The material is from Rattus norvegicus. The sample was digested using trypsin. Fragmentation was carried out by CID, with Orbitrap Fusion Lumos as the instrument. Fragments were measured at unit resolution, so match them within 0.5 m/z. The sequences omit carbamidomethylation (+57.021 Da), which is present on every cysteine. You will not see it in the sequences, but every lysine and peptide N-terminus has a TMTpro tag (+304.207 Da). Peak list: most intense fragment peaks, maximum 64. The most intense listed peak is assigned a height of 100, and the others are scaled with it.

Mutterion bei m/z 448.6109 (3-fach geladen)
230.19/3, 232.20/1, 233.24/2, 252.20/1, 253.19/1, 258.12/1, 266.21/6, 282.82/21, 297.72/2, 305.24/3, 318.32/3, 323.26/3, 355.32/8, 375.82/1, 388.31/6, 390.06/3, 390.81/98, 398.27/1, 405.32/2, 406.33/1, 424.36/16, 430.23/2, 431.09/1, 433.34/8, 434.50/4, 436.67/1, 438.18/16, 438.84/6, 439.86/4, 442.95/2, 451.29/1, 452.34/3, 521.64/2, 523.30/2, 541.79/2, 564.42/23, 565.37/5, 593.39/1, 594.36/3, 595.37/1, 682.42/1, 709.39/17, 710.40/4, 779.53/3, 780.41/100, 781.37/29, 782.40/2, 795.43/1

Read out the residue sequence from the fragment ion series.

From precursor m/z 448.6109 and charge 3+, the neutral mass comes to 1342.811 Da.

b ions read from the N-terminal end; the starting point is a proton (1.007):
b1 452.34: +451.33 = F with the terminal +304.21
b2 523.30: +70.96 = A
b3 594.36: +71.06 = A
b4 709.39: +115.03 = D
b5 780.41: +71.02 = A
Delta (MH+ - H2O - last b): 545.40 = perhaps K(+304.21) + L/I (order unknown)

Reading, N- to C-terminus: FAADA[gap 545.40] (unresolved stretches are given as masses).

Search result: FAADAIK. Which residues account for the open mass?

IK(+304.21) accounts for the 545.40 gap (calc. 545.386).
Its calculated mass is 1342.811 Da, and the precursor gives 1342.811.

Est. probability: 0.98
Explained peaks:
y2²⁺	282.82
y3²⁺	318.32
b4²⁺	355.32
b5²⁺	390.81
a1	424.36
y1-H2O	433.34
b1	452.34
b2	523.30
y2	564.42
y2 M+1	565.37
b3	594.36
b3 M+1	595.37
b4	709.39
b4 M+1	710.40
b5	780.41
b5 M+1	781.37